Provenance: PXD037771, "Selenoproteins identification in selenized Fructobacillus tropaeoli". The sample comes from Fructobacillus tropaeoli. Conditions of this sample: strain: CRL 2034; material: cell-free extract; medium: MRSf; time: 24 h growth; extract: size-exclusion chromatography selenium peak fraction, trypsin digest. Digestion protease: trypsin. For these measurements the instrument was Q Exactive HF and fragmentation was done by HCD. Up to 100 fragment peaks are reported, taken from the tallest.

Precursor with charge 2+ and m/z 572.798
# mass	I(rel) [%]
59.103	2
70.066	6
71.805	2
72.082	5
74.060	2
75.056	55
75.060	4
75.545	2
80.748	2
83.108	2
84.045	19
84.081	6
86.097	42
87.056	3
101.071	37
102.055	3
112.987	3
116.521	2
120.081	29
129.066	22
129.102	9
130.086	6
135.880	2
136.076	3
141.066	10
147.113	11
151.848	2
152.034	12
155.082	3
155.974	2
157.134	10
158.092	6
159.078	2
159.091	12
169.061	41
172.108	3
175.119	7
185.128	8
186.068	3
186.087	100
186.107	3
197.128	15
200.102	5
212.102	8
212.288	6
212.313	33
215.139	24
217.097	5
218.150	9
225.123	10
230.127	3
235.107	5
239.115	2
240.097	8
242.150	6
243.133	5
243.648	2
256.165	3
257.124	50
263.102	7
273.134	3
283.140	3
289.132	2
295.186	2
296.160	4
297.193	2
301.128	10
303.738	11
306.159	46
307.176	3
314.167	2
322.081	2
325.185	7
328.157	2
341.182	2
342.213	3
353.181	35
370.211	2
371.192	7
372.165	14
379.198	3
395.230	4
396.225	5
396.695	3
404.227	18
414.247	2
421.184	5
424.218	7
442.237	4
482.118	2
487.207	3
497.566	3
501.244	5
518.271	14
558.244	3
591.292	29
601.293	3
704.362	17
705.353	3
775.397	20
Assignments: 147.113 is y1, 218.150 is y2, 404.227 is y3, 518.271 is y4, 186.087 is b2, 257.124 is b3, 370.211 is b4, 129.102 is y1-H2O, 130.086 is y1-NH3, 501.244 is y4-NH3, 169.061 is b2-NH3, 239.115 is b3-H2O, 240.097 is b3-NH3, 353.181 is b4-NH3, 424.218 is b5-NH3, 158.092 is a2, 342.213 is a4, 256.165 is int(ALA), 372.165 is int(AWN), 487.207 is int(WNW), 558.244 is int(AWNW), 84.045 is imm Q-NH3, 84.081 is imm K-NH3, 86.097 is imm L/I, 87.056 is imm N, 101.071 is imm Q, 159.091 is imm W
Likeliest peptide: GQALAWNWAK (99%)
Modifications: none
Elemental formula: C54H77N15O13
Calculated monoisotopic mass: 1143.5825 Da
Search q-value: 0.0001